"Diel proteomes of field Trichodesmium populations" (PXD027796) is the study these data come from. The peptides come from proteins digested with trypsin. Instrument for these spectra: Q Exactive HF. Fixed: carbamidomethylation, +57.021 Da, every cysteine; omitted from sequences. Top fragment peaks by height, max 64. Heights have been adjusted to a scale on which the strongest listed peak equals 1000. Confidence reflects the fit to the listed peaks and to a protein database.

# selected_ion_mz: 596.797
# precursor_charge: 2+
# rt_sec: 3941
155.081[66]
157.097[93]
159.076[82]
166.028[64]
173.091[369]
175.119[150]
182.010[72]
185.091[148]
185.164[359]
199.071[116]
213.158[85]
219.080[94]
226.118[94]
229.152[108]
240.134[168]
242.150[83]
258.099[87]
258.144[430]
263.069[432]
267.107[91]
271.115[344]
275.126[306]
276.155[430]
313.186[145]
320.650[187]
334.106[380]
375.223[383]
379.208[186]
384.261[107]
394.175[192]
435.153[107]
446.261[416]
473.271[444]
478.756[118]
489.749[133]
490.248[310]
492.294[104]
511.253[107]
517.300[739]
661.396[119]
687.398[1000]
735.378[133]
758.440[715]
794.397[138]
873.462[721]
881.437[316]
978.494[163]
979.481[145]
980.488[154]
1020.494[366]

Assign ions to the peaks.
y7 (687.398), y5 (517.300), y9 (873.462), y8 (758.440), internal M[+15.9949]D (263.069), y2 (276.155), y2-18 (258.144), y4 (446.261), y3 (375.223), internal AM[+15.9949]D (334.106), b2 (173.091), y10 (1020.494), internal AGIA (313.186), b4 (435.153), internal AM[+15.9949] (219.080), internal AGI (242.150), b2-18 (155.081)

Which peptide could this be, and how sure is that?
* TAM[+15.9949]DAGIAAVEK 99%

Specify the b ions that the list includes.
b2 and b4.

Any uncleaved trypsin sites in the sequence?
Missed cleavages: none.